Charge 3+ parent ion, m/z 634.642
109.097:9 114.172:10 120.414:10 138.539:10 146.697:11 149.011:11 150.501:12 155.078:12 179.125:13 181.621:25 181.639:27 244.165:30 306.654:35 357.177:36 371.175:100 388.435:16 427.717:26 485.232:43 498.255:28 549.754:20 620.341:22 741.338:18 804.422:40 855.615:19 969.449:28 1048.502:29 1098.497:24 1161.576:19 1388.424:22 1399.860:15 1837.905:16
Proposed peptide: RFGHNEIDEPSFTQPK
Confidence in the match: 0.99
Chemical formula: C84H124N24O27 | Explained intensity: 68% | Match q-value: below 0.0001 | Precursor neutral mass: 1900.904 Da | Residues whose order the peaks leave open: R1-H4, P10-S11, F12-Q14, P15-K16
Explained peaks: b6²⁺ at 371.175 | b8²⁺ at 485.232 | y7 at 804.422 | int. NEI at 357.177 | b5²⁺ at 306.654 | y2 at 244.165 | y9 at 1048.502 | b4 at 498.255 | b8 at 969.449 | b7²⁺ at 427.717 | b9 at 1098.497 | y5 at 620.341 | b9²⁺ at 549.754 | y10 at 1161.576 | b6 at 741.338

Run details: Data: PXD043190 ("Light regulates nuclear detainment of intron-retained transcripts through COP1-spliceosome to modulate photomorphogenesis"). The sample was obtained from Arabidopsis thaliana. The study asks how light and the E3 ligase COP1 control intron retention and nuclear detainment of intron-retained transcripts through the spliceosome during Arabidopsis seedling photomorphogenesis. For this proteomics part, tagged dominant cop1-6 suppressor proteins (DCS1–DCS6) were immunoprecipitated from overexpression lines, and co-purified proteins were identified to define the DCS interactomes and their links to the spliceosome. Sample conditions: genotype: DCS2 overexpression (YFP tag); treatment: immunoprecipitation bait DCS2 (YFP tag). Proteins were cut into peptides with trypsin. Mass spectrometer: Orbitrap Fusion. Fragmentation method: HCD.